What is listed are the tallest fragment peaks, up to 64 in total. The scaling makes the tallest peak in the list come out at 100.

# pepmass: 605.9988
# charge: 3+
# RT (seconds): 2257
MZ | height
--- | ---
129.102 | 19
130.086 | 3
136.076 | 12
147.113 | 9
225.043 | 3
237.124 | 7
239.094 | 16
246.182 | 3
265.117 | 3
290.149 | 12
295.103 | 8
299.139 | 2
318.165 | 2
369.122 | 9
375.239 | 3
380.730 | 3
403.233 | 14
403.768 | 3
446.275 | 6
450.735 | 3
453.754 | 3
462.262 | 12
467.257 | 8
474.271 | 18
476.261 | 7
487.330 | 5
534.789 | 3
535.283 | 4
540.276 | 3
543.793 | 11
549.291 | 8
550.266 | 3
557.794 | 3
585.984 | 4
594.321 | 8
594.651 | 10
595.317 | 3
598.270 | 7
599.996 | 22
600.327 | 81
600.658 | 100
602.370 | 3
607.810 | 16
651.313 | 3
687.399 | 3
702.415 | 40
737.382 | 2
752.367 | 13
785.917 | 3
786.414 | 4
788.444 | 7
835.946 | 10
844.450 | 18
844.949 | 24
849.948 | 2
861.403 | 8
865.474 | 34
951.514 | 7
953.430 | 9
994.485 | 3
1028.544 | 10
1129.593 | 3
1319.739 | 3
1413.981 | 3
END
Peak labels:
m/z 129.102: y1-H2O
m/z 130.086: y1-NH3
m/z 136.076: Imm-Y
m/z 147.113: y1
m/z 237.124: int. TY-CO
m/z 246.182: y2
m/z 265.117: int. TY
m/z 467.257: b8-H2O 2+
m/z 476.261: b8 2+
m/z 487.330: y4
m/z 557.794: b9 2+
m/z 599.996: precursor-H2O 3+
m/z 600.327: precursor-NH3 3+
m/z 600.658: precursor-NH3 3+ iso1
m/z 687.399: b6
m/z 702.415: y6
m/z 785.917: b13 2+
m/z 786.414: b13 2+ iso1
m/z 788.444: b7
m/z 835.946: y14-NH3 2+
m/z 844.450: y14 2+
m/z 844.949: y14 2+ iso1
m/z 865.474: y7
m/z 951.514: b8
m/z 1028.544: y8
m/z 1129.593: y9
Candidate sequences:
1. KTEKSLTYYTNLQVK (high)
Modifications: none
Formula: C82H134N20O26
Monoisotopic mass: 1814.9778 Da
Species: Homo sapiens
Residues the ladder does not order: T2-L6, T10-N11, L12-Q13

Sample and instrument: The biological material was derived from Homo sapiens. The protein sample was treated with trypsin for digestion. Fragmented by HCD.